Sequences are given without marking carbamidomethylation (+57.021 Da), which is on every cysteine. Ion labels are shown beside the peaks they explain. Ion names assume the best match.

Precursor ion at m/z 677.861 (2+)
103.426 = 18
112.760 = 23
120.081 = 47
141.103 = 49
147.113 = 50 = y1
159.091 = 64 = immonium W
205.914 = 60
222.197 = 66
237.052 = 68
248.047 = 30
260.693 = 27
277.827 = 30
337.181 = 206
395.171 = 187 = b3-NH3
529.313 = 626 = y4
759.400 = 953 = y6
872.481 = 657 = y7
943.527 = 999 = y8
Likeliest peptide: QWPALTEPVWK
Estimated confidence: secure
Mods: none; Elemental formula: C66H95N15O16; Cleavages seen: 5 of 10; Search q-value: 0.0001; Observed mass: 1353.707 Da

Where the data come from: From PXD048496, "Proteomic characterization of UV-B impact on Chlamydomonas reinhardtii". The biological material was derived from Chlamydomonas reinhardtii. Enzyme used for proteolysis: trypsin. Data were collected on Q Exactive HF.